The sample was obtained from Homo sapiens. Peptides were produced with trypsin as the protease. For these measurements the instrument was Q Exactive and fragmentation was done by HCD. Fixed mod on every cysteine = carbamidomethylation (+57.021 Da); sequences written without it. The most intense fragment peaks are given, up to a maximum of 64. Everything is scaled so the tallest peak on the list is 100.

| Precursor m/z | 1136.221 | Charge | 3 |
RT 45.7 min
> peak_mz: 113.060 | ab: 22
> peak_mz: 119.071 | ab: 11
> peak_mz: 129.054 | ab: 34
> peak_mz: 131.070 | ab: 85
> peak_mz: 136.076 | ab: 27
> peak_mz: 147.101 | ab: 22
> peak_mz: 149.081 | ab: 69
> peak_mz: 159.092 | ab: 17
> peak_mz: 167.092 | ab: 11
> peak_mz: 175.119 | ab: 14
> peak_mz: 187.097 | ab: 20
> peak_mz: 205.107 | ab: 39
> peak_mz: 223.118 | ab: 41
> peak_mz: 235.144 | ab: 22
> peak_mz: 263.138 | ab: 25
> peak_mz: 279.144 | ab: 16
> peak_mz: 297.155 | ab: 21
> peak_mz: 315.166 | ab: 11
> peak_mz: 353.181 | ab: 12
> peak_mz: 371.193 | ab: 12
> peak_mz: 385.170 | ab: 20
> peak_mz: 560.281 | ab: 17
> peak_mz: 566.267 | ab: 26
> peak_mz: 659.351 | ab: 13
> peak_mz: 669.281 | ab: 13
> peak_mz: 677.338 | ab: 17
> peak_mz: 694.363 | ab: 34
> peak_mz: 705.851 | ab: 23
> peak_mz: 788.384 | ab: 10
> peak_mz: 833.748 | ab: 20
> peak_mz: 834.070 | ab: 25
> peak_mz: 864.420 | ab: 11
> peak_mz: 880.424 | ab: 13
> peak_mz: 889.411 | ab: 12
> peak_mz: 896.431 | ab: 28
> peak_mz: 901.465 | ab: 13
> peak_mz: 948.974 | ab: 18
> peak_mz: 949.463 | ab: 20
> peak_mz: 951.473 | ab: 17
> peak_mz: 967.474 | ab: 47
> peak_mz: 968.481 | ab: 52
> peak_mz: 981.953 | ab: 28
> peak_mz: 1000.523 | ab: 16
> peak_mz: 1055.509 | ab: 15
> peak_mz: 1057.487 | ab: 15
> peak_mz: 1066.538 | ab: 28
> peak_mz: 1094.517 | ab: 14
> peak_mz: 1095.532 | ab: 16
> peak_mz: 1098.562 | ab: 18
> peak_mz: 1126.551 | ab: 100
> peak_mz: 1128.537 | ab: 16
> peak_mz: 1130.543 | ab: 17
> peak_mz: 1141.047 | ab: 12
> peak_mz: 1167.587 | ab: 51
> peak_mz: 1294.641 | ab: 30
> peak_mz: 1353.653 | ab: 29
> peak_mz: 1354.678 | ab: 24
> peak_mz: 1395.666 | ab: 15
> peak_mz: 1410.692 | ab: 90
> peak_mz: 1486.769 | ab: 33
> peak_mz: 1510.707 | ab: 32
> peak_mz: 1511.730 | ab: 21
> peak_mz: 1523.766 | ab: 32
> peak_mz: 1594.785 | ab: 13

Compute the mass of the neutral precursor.
Neutral mass = 3 × (m/z − 1.00728) = 3405.641 Da.

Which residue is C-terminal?
It is arginine (R).

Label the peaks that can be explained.
175.119 y1 | 566.267 y4 | 694.363 y5 | 896.431 y6 | 967.474 y7 | 1066.538 y8 | 1167.587 y9 | 1353.653 y10 | 677.338 y10^2+ | 1410.692 y11 | 705.851 y11^2+ | 1523.766 y12 | 1594.785 y13 | 948.974 y17^2+ | 1141.047 y21^2+ | 263.138 b2 | 968.481 b8 | 1055.509 b9 | 1126.551 b10 | 1294.641 b12 | 1395.666 b13 | 1510.707 b14 | 951.473 b8-NH3 | 235.144 a2 | 1098.562 a10 | 1130.543 p-NH3^3+ | 385.170 int PATD | 136.076 imm Y | 159.092 imm W

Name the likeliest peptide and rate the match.
YVLTGRYDSAPATDGSGTALGWTVAW(+15.99)KNNYR, strong, 90%

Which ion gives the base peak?
The signal at m/z 1126.551 is annotated b10: the first 10 residues (YVLTGRYDSA), charge 1+.